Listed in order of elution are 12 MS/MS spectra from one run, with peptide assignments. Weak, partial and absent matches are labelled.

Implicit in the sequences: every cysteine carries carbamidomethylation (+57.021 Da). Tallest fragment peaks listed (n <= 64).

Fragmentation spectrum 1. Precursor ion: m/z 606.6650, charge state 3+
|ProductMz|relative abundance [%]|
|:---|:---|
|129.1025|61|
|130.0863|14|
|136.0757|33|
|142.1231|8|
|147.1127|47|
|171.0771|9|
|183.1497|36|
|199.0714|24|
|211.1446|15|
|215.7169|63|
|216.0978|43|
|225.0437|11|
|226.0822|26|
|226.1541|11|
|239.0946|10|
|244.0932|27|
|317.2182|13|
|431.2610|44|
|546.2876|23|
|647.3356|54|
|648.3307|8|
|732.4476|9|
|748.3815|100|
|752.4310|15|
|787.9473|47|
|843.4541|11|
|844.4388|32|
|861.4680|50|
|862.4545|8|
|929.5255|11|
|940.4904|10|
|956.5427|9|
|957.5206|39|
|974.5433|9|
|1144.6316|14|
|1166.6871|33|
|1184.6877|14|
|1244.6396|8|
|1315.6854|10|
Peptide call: N[+0.9840]QAYRPLLLTTDNGIK (possible, 55%) / NQ[+0.9840]AYRPLLLTTDNGIK (possible, 45%)
Peaks accounted for (first sequence): 129.1025 (y_1-H2O), 130.0863 (y_1-NH3), 136.0757 (immonium Y), 147.1127 (y_1), 183.1497 (internal-PL-CO), 211.1446 (internal-PL), 216.0978 (a_2), 226.0822 (b_2-H2O), 244.0932 (b_2), 317.2182 (y_3), 431.2610 (y_4), 546.2876 (y_5), 647.3356 (y_6), 748.3815 (y_7), 752.4310 (y_13²⁺), 787.9473 (y_14²⁺), 843.4541 (y_8-H2O), 844.4388 (b_7), 861.4680 (y_8), 929.5255 (a_8), 940.4904 (b_8-NH3), 956.5427 (y_9-H2O), 957.5206 (b_8), 974.5433 (y_9), 1166.6871 (y_11-H2O), 1184.6877 (y_11)

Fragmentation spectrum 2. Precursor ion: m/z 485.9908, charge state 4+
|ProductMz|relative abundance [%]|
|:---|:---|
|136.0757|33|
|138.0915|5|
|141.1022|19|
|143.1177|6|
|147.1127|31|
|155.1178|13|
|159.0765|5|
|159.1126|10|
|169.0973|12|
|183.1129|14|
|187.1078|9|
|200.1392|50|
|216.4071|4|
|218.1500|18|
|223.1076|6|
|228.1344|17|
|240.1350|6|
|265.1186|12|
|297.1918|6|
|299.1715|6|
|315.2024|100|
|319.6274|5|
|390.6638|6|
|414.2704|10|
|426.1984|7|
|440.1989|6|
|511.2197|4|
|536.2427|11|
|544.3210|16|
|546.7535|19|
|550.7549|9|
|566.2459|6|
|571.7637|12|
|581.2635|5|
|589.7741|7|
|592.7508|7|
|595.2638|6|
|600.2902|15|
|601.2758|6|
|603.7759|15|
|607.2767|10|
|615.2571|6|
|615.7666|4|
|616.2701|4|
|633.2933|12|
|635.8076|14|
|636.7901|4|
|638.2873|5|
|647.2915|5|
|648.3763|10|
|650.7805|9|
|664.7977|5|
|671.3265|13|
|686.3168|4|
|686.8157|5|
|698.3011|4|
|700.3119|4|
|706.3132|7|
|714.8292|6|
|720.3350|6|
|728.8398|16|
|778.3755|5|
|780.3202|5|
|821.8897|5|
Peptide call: unknown

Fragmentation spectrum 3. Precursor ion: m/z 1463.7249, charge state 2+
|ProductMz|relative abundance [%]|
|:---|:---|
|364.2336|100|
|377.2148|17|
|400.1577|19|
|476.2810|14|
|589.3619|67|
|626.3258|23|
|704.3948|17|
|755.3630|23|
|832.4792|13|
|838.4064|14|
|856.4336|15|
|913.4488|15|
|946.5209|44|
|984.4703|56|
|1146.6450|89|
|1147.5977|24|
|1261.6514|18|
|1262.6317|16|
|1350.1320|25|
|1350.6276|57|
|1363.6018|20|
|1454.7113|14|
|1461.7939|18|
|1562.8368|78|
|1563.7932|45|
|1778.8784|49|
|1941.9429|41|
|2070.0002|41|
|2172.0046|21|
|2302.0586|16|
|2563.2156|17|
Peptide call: ILHFDETGAYTDTSIDTVNKDIVTTR picked at isotope +1 (confident, 99%)
Formula: C127H201N33O46
Peaks accounted for: 364.2336 (b_3), 377.2148 (y_3), 400.1577 (internal-HFD), 476.2810 (y_4), 589.3619 (y_5), 626.3258 (b_5), 704.3948 (y_6), 755.3630 (b_6), 832.4792 (y_7), 838.4064 (b_7-H2O), 856.4336 (b_7), 913.4488 (b_8), 946.5209 (y_8), 984.4703 (b_9), 1146.6450 (y_10), 1261.6514 (y_11), 1350.1320 (y_24²⁺), 1350.6276 (y_24²⁺ iso1), 1363.6018 (b_12), 1454.7113 (p-NH3²⁺), 1461.7939 (y_13), 1562.8368 (y_14), 1778.8784 (y_16), 1941.9429 (y_17), 2070.0002 (y_19)

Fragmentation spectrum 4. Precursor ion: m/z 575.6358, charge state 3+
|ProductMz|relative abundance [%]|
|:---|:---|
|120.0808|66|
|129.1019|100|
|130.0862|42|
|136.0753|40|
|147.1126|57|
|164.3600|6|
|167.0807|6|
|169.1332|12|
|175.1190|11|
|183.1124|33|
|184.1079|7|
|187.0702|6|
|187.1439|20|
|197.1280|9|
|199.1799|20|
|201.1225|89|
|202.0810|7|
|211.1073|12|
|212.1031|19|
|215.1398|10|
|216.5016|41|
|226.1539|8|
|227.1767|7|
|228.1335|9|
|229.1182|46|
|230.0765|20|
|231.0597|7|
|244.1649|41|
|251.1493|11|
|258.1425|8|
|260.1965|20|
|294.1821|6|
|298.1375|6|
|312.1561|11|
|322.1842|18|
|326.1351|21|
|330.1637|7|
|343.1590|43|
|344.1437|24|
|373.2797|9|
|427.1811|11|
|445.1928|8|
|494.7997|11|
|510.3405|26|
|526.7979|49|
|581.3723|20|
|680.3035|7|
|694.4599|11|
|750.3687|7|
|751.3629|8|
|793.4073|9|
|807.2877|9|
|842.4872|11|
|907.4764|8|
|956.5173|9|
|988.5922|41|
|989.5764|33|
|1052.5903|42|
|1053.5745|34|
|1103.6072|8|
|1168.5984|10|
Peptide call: IN[+0.9840]DLTDPNM[+15.9949]LAHLLK (unlikely, 35%) / INDLTDPNM[+15.9949]LAHLLK picked at isotope +1 (unlikely, 35%) / INDLTDPN[+0.9840]M[+15.9949]LAHLLK (unlikely, 10%)
Peaks accounted for (first sequence): 129.1019 (y_1-H2O), 130.0862 (y_1-NH3), 147.1126 (y_1), 187.1439 (y_3²⁺), 201.1225 (a_2), 211.1073 (b_2-H2O), 229.1182 (b_2), 260.1965 (y_2), 312.1561 (internal-DLT-H2O), 322.1842 (internal-LAH), 326.1351 (b_3-H2O), 330.1637 (internal-DLT), 344.1437 (b_3), 373.2797 (y_3), 445.1928 (internal-N[+0.9840]DLT), 494.7997 (y_9-CH4SO²⁺), 510.3405 (y_4), 526.7979 (y_9²⁺), 581.3723 (y_5), 694.4599 (y_6), 988.5922 (y_9-CH4SO), 1052.5903 (y_9)

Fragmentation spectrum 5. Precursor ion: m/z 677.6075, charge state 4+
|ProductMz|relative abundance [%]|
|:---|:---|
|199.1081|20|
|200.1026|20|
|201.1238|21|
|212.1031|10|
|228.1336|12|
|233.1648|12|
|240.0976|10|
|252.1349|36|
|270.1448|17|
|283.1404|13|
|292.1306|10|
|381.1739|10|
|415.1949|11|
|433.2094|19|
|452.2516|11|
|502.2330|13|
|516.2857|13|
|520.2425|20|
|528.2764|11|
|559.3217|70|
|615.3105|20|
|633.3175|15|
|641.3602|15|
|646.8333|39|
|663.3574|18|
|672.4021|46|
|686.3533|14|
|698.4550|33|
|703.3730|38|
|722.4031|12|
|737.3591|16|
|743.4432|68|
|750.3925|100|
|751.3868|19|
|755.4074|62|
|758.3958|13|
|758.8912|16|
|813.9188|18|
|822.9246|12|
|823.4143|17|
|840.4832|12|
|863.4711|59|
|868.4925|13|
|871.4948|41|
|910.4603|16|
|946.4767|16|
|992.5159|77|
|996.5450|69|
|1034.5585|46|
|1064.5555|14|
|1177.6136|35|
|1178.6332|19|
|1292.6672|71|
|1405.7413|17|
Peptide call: ALPTAYSIASAQQLN[+0.9840]GKELSFNNIR (probable, 90%)
Formula: C119H191N33O39
Peaks accounted for: 252.1349 (internal-PTA-H2O), 270.1448 (internal-PTA), 415.1949 (internal-SAQQ), 433.2094 (internal-PTAY), 516.2857 (y_4), 520.2425 (internal-PTAYS), 646.8333 (y_11²⁺), 663.3574 (y_5), 686.3533 (b_7-H2O), 703.3730 (y_12²⁺), 750.3925 (y_6), 758.3958 (y_13-H2O²⁺), 758.8912 (y_13-NH3²⁺), 822.9246 (y_14-NH3²⁺), 863.4711 (y_7), 910.4603 (y_16²⁺), 992.5159 (y_8), 1292.6672 (y_11), 1405.7413 (y_12)

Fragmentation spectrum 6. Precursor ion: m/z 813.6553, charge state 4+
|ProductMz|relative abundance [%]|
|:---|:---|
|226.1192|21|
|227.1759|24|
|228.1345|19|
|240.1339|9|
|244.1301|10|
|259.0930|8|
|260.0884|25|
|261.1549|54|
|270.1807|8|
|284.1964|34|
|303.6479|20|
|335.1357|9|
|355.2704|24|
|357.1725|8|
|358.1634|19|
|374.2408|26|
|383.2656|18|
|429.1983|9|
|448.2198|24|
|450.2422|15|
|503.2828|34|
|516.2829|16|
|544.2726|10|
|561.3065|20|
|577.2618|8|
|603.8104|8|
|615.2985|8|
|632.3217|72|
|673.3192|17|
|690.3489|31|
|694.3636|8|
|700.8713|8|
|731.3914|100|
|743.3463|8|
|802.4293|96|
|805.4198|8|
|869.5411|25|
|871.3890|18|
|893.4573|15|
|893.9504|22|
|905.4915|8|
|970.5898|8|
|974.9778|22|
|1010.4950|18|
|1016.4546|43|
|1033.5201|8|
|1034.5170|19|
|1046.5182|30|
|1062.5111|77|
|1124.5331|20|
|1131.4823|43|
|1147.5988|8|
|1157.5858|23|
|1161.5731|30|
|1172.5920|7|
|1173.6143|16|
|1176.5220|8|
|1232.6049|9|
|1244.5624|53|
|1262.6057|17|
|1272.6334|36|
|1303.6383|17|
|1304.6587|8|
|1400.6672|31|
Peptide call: IGYNLELSGDVAAYGQAEKN[+0.9840]GANLAVEEINK (probable, 85%) / IGYNLELSGDVAAYGQAEKNGAN[+0.9840]LAVEEINK (unlikely, 10%)
Formula: C141H223N37O51
Peaks accounted for (first sequence): 228.1345 (internal-NL), 244.1301 (y_2-NH3), 259.0930 (internal-EE), 260.0884 (internal-SGD), 261.1549 (y_2), 284.1964 (internal-LAV), 335.1357 (internal-GYN), 374.2408 (y_3), 429.1983 (internal-AVEE), 448.2198 (b_4), 503.2828 (y_4), 544.2726 (b_5-NH3), 561.3065 (b_5), 615.2985 (y_5-NH3), 632.3217 (y_5), 673.3192 (b_6-NH3), 690.3489 (b_6), 700.8713 (y_13²⁺), 731.3914 (y_6), 802.4293 (y_7), 893.4573 (y_17²⁺), 974.9778 (y_18²⁺), 1010.4950 (y_19²⁺), 1034.5170 (a_10), 1062.5111 (b_10), 1161.5731 (b_11), 1172.5920 (y_23-H2O²⁺), 1232.6049 (b_12), 1272.6334 (y_12), 1303.6383 (b_13)

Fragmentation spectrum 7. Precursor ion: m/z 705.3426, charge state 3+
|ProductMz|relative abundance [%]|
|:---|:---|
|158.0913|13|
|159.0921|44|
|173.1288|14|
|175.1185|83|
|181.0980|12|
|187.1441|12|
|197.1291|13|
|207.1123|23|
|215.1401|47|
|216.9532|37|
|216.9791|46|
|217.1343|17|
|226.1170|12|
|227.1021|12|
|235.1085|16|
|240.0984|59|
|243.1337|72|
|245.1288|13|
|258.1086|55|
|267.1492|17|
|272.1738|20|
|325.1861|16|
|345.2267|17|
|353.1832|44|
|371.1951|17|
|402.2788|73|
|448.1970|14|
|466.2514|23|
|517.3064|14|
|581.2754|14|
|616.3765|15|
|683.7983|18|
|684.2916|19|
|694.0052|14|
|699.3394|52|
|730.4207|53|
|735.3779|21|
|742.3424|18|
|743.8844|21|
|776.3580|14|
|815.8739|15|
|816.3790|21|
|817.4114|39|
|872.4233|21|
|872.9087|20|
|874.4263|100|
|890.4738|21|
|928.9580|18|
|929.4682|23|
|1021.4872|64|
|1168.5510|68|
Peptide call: EQLIFPEINFDNVDKVR + a calcium ion in place of two protons (+37.947 Da) (site open) (probable, 90%)
Peaks accounted for: 158.0913 (y_1-NH3), 175.1185 (y_1), 240.0984 (b_2-H2O), 258.1086 (b_2), 353.1832 (b_3-H2O), 371.1951 (b_3), 402.2788 (y_3), 517.3064 (y_4), 616.3765 (y_5), 699.3394 (p-H2O³⁺), 730.4207 (y_6), 742.3424 (y_12²⁺), 815.8739 (y_13²⁺), 816.3790 (y_13²⁺ iso1), 872.4233 (y_14²⁺), 928.9580 (y_15²⁺)

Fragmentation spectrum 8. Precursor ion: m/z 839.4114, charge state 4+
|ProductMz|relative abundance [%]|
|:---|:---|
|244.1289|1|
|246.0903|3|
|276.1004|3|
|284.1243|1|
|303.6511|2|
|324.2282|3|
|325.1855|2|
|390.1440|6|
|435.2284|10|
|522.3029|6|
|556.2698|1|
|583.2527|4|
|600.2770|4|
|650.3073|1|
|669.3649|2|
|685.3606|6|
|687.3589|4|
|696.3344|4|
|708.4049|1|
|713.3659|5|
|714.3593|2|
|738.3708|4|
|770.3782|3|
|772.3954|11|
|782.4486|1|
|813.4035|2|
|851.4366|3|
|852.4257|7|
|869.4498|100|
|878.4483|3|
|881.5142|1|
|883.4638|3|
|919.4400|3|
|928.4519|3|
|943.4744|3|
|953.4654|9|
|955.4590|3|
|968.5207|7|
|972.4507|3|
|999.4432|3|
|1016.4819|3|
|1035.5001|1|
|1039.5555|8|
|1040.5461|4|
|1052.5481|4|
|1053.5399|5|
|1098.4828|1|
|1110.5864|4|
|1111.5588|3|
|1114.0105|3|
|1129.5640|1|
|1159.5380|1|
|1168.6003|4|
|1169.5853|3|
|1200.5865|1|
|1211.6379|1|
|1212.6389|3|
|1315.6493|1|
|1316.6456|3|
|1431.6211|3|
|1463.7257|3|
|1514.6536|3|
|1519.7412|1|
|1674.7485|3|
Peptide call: SGMNPLITN[+0.9840]SLVNRTDDNAETAAVPSYSFIR (possible, 60%) / SGMNPLITNSLVNRTDDN[+0.9840]AETAAVPSYSFIR (unlikely, 10%) / SGMNPLITNSLVN[+0.9840]RTDDNAETAAVPSYSFIR (unlikely, 5%)
Peaks accounted for (first sequence): 244.1289 (internal-TAA), 246.0903 (internal-MN), 276.1004 (b_3), 324.2282 (internal-PLI), 325.1855 (internal-NPL), 390.1440 (b_4), 435.2284 (y_7²⁺), 522.3029 (y_4), 583.2527 (b_6-NH3), 600.2770 (b_6), 685.3606 (y_5), 696.3344 (b_7-NH3), 713.3659 (b_7), 772.3954 (y_6), 851.4366 (y_7-H2O), 852.4257 (y_7-NH3), 869.4498 (y_7), 968.5207 (y_8), 972.4507 (b_18²⁺), 999.4432 (b_10-NH3), 1016.4819 (b_10), 1039.5555 (y_9), 1110.5864 (y_10), 1111.5588 (b_11-H2O), 1114.0105 (b_21-H2O²⁺), 1129.5640 (b_11), 1211.6379 (y_11)

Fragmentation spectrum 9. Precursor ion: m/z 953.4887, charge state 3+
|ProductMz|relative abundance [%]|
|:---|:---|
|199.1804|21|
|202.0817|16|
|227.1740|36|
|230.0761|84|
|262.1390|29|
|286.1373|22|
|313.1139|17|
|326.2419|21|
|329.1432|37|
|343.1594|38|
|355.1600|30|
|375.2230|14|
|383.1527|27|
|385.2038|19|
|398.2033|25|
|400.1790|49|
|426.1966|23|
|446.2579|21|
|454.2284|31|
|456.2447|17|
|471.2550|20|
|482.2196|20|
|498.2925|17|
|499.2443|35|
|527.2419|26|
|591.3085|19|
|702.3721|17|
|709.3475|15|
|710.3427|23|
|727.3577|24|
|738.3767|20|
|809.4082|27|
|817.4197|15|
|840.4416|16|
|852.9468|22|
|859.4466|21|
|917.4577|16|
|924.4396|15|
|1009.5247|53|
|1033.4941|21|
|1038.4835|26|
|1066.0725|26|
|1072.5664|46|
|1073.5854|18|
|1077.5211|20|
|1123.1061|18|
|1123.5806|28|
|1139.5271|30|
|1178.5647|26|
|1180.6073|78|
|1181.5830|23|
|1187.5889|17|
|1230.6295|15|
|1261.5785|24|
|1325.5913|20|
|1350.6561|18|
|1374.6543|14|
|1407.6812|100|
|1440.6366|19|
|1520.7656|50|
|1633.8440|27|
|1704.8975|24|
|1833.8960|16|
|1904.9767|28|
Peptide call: AVDNVNN[+0.9840]IIAEALIGYDVRDQQAIDK (probable, 90%) / AVDNVN[+0.9840]NIIAEALIGYDVRDQQAIDK (unlikely, 10%)
Formula: C123H200N34O44
Peaks accounted for (first sequence): 199.1804 (internal-II-CO), 202.0817 (internal-DN-CO), 227.1740 (internal-II), 230.0761 (internal-DN), 262.1390 (y_2), 286.1373 (b_3), 329.1432 (internal-VDN), 343.1594 (internal-NN[+0.9840]I), 375.2230 (y_3), 383.1527 (b_4-NH3), 385.2038 (internal-IAEA), 400.1790 (b_4), 446.2579 (y_4), 456.2447 (internal-NN[+0.9840]II), 471.2550 (a_5), 482.2196 (b_5-NH3), 499.2443 (b_5), 702.3721 (y_6), 817.4197 (y_14²⁺), 852.9468 (y_15²⁺), 917.4577 (y_16²⁺), 1009.5247 (y_18²⁺), 1066.0725 (y_19²⁺), 1072.5664 (y_9), 1123.5806 (y_20²⁺), 1180.6073 (y_21²⁺), 1187.5889 (y_10), 1350.6561 (y_11), 1407.6812 (y_12), 1520.7656 (y_13), 1633.8440 (y_14), 1704.8975 (y_15), 1833.8960 (y_16), 1904.9767 (y_17)

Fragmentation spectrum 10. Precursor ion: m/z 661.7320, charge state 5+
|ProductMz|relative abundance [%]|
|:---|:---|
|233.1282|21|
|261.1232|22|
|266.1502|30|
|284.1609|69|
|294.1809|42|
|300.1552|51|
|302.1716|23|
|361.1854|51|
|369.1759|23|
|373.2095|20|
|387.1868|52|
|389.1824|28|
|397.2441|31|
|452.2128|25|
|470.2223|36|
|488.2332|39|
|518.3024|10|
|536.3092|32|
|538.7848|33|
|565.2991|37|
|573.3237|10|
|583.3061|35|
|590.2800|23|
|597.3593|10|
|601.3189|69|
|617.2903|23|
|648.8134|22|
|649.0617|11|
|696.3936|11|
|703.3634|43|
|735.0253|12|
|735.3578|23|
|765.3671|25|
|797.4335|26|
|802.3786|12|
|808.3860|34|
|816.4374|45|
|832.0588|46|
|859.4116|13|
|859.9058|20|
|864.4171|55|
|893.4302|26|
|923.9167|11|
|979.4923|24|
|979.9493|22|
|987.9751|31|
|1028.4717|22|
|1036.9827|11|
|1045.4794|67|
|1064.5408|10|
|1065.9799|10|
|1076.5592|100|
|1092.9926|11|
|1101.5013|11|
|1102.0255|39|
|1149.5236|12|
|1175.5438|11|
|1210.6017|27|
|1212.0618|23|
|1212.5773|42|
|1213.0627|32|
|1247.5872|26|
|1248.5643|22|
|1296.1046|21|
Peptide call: ITSIADIPAGYIDKENELIFGIQNDELFK plus a calcium ion in place of two protons (+37.947 Da), site not determined (probable, 90%)
Peaks accounted for: 284.1609 (b_3-H2O), 294.1809 (y_2), 300.1552 (internal-IAD), 302.1716 (b_3), 387.1868 (internal-SIAD), 389.1824 (internal-PAGY), 397.2441 (b_4-H2O), 518.3024 (y_4-H2O), 536.3092 (y_4), 573.3237 (a_6), 583.3061 (b_6-H2O), 601.3189 (b_6), 617.2903 (internal-PAGYID), 696.3936 (b_7-H2O), 735.0253 (y_18³⁺), 735.3578 (y_18³⁺ iso1), 765.3671 (y_6), 802.3786 (y_13²⁺), 808.3860 (y_20³⁺), 832.0588 (y_21³⁺), 859.4116 (y_14²⁺), 859.9058 (y_14²⁺ iso1), 864.4171 (y_22³⁺), 893.4302 (y_7), 923.9167 (y_15²⁺), 987.9751 (y_16²⁺), 1036.9827 (y_17-NH3²⁺), 1045.4794 (y_17²⁺), 1064.5408 (y_28³⁺), 1102.0255 (y_18²⁺), 1210.6017 (y_10), 1212.0618 (y_20²⁺), 1247.5872 (y_21²⁺), 1296.1046 (y_22²⁺)

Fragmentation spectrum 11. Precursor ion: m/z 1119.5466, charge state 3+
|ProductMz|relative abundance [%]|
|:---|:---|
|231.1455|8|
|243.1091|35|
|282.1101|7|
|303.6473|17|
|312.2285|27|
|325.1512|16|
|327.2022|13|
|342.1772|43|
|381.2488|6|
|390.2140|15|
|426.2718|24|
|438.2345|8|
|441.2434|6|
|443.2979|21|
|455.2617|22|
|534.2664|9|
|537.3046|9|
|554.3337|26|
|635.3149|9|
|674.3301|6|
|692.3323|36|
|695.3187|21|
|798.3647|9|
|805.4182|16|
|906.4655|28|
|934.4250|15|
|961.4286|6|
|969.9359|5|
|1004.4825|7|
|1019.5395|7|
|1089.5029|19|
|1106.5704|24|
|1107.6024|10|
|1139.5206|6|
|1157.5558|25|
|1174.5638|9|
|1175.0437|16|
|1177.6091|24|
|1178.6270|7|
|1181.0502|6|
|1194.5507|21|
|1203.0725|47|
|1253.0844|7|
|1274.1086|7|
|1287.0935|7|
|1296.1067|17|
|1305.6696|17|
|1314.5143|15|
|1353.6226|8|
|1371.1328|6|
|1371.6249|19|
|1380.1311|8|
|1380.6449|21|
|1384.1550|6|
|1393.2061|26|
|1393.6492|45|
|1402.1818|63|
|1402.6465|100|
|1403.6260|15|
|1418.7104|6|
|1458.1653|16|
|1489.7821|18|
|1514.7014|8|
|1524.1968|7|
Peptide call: VLVNQPDSVGGIGDVYTDALQASLTLGTGSWGK with a calcium ion in place of two protons (+37.947 Da); the site is not settled (probable, 90%)
Peaks accounted for: 243.1091 (internal-NQ), 312.2285 (b_3), 327.2022 (internal-LVN), 342.1772 (internal-VNQ), 390.2140 (y_3), 426.2718 (b_4), 455.2617 (internal-LVNQ), 534.2664 (y_5), 537.3046 (b_5-NH3), 554.3337 (b_5), 635.3149 (y_6), 674.3301 (y_7-H2O), 692.3323 (y_7), 805.4182 (y_8), 906.4655 (y_9), 1019.5395 (y_10), 1089.5029 (y_21²⁺), 1106.5704 (y_11), 1174.5638 (y_23²⁺), 1177.6091 (y_12), 1194.5507 (y_24-NH3²⁺), 1203.0725 (y_24²⁺), 1287.0935 (y_26-H2O²⁺), 1296.1067 (y_26²⁺), 1305.6696 (y_13), 1353.6226 (y_27²⁺), 1393.6492 (y_28-NH3²⁺), 1402.1818 (y_28²⁺), 1489.7821 (y_15), 1514.7014 (y_30-NH3²⁺)

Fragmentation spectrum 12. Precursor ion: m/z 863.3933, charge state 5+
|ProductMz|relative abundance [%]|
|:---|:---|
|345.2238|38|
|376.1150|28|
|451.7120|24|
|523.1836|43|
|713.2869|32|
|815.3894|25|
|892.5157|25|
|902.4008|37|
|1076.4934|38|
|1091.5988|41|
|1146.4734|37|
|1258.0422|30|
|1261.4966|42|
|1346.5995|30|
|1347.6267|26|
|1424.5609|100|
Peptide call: NLDMDALGASVGMQAFANNIIEHAAYAVYDEDSMSHDVAR picked at isotope +1 (unlikely, 35%) / NLDMDALGASVGMQAFAN[+0.9840]NIIEHAAYAVYDEDSMSHDVAR (unlikely, 10%) / NLDMDALGASVGMQAFANN[+0.9840]IIEHAAYAVYDEDSMSHDVAR (unlikely, 10%)
Peaks accounted for (first sequence): 345.2238 (y_3), 451.7120 (y_8²⁺), 815.3894 (y_7), 902.4008 (y_8), 1146.4734 (y_10), 1261.4966 (y_11), 1424.5609 (y_12)

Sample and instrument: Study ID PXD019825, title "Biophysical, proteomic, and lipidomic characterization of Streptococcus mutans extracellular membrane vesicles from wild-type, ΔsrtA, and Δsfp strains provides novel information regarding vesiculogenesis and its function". Organism: Streptococcus mutans serotype C. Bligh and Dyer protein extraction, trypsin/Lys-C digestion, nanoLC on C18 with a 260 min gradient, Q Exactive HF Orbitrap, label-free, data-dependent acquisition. The sample: material: cytoplasmic membrane; medium: Terleckyj defined medium; genotype: srtA deletion. Cleaved with trypsin. The peptides were measured on Q Exactive HF.